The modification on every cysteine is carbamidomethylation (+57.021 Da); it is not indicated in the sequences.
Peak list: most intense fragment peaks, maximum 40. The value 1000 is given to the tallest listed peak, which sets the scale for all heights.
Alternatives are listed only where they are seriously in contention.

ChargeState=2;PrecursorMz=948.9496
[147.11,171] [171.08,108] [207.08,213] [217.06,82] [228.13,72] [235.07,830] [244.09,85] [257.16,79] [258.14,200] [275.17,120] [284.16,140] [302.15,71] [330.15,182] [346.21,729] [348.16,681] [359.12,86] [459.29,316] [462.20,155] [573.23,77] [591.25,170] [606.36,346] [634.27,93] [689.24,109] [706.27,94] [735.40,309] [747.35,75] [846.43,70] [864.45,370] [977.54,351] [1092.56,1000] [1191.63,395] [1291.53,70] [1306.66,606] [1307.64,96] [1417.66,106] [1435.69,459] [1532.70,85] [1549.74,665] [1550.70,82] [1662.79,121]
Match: M[+15.9949]SLNEDVDLEEFIAQK (high, 99%)
Modifications: oxidation on M1; Cleavages seen: 14 of 15; Organism: Sordaria macrospora; Precursor neutral mass: 1895.885 Da; Order not shown by the fragments: M1-S2
Peak assignments: 1092.56 -> y9, 235.07 -> b2, 346.21 -> y3, 348.16 -> b3, 1549.74 -> y13, 1306.66 -> y11, 1435.69 -> y12, 1191.63 -> y10, 864.45 -> y7, 977.54 -> y8, 606.36 -> y5, 459.29 -> y4, 735.40 -> y6, 207.08 -> a2, 258.14 -> y2-NH3, 330.15 -> b3-H2O, 147.11 -> y1, 591.25 -> b5, 462.20 -> b4, 284.16 -> b3-CH4SO, 275.17 -> y2, 689.24 -> b6-NH3, 171.08 -> b2-CH4SO, 706.27 -> b6, 359.12 -> NED internal, 244.09 -> NE internal, 1532.70 -> y13-NH3, 217.06 -> b2-H2O, 257.16 -> y2-H2O, 228.13 -> LN internal, 846.43 -> y7-H2O, 1291.53 -> b11

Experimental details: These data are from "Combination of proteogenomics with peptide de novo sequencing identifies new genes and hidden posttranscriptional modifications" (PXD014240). The sample material stems from Sordaria macrospora. The sample: strain: R19027 (wild type); genotype: wild type; genome: PRJNA391581; material: mycelium; time: 7 days; medium: BMM liquid medium; method: trypsin digestion, pH 8. The proteins underwent trypsin digestion.